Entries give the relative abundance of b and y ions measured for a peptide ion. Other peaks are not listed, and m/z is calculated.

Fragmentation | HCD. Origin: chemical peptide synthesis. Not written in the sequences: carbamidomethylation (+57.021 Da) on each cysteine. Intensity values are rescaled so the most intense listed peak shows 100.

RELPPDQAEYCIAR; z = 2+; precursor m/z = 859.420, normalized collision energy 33
175.119  68.07 "y(1)", 286.151  11.40 "b(2)", 359.240  6.20 "y(3)", 399.235  30.96 "b(3)", 454.235  5.95 "b(8)^2+", 518.757  8.35 "b(9)^2+", 600.288  21.68 "b(10)^2+", 682.334  28.44 "y(5)", 708.367  100.00 "b(6)", 907.463  7.38 "b(8)",
1010.472  92.97 "y(8)", 1036.506  36.06 "b(9)", 1199.569  15.83 "b(10)", 1222.552  17.41 "y(10)", 1319.605  42.58 "y(11)", 1359.600  9.00 "b(11)", 1432.689  13.89 "y(12)", 1543.721  17.04 "b(13)", 1561.732  17.41 "y(13)"

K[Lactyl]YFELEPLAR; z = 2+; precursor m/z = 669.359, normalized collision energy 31
175.119  100.00 "y(1)", 246.156  25.61 "y(2)", 359.240  10.79 "y(3)", 364.187  54.74 "b(2)", 456.293  59.33 "y(4)", 487.769  3.12 "y(8)^2+", 511.255  55.37 "b(3)", 585.336  28.52 "y(5)", 698.420  22.11 "y(6)", 753.382  22.89 "b(5)",
827.462  54.05 "y(7)", 974.531  81.54 "y(8)", 1137.594  25.22 "y(9)"

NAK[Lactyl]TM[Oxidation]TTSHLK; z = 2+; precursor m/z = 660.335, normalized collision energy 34
147.113  20.56 "y(1)", 186.087  20.94 "b(2)", 260.197  16.80 "y(2)", 386.203  85.89 "b(3)", 397.256  23.00 "y(3)", 484.288  19.19 "y(4)", 567.795  29.93 "y(9)^2+", 585.336  13.61 "y(5)", 603.313  9.68 "y(10)^2+", 686.383  28.52 "y(6)",
833.419  32.06 "y(7)", 934.466  100.00 "y(8)", 1134.582  26.10 "y(9)"

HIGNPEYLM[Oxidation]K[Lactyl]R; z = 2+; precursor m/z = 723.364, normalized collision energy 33
175.119  27.49 "y(1)", 251.150  100.00 "b(2)", 308.172  9.34 "b(3)", 422.215  27.64 "b(4)", 512.760  5.55 "y(7)^2+", 648.310  3.64 "b(6)", 798.418  5.23 "y(5)", 927.460  4.49 "y(6)", 1024.513  29.61 "y(7)", 1138.556  7.07 "y(8)",
1195.578  55.86 "y(9)", 1308.662  8.49 "y(10)"